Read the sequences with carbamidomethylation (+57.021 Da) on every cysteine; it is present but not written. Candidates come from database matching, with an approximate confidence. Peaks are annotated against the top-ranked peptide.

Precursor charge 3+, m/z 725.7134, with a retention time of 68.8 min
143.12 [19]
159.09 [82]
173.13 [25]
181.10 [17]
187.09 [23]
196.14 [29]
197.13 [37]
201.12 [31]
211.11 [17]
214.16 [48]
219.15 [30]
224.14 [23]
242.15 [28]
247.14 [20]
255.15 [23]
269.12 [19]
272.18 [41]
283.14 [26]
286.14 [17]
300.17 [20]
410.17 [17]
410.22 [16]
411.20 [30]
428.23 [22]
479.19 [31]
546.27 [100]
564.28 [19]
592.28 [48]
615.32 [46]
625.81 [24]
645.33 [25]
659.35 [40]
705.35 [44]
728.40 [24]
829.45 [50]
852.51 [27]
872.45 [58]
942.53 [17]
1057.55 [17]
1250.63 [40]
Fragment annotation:
immonium W	159.09
a(2)+	214.16
b(2)-H2O+	224.14
b(2)+	242.15
PGN internal	269.12
EVG internal	286.14
b(3)-H2O+	410.22
b(3)-NH3+	411.20
b(3)+	428.23
PEDH internal	479.19
y(5)+	546.27
y(11)++	625.81
y(17)+++	645.33
y(6)+	659.35
PEDHIL internal	705.35
y(11)+	1250.63
Match: QLWLEVGVPEDHILPGNMK
Certainty: 0.90
Other contenders: none close
PTMs: none
Molecular formula: C99H155N25O28S
Mass error: -0.5 ppm
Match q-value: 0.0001
Source protein: Alanine--tRNA ligase (ALA1, A0A175W3M3)
Location: 247-265
Organism: Madurella mycetomatis
Stretches of unproven order: Q1-L2, L4-V8, P9-I13, P15-K19
Another precursor seems to contribute: VFFDITIGGTPAGR, charge 2, m/z 725.89; its peaks: b(2)+ 247.14, y(7)+ 615.32, y(8)+ 728.40, y(9)+ 829.45, y(10)+ 942.53

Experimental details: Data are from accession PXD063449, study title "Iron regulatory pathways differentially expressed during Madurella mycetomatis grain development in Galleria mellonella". Taxonomy: Madurella mycetomatis. Sample details: strain: MM55; material: mycelia; treatment: iron limitation; time: 7 days; medium: iron-deplete yeast nitrogen base with glucose and glutamine, pH 6.5; extract: SDS lysate, FASP tryptic digest. Enzymatic digestion was performed using trypsin. The measurements used Q Exactive as the mass spectrometer and HCD for fragmentation.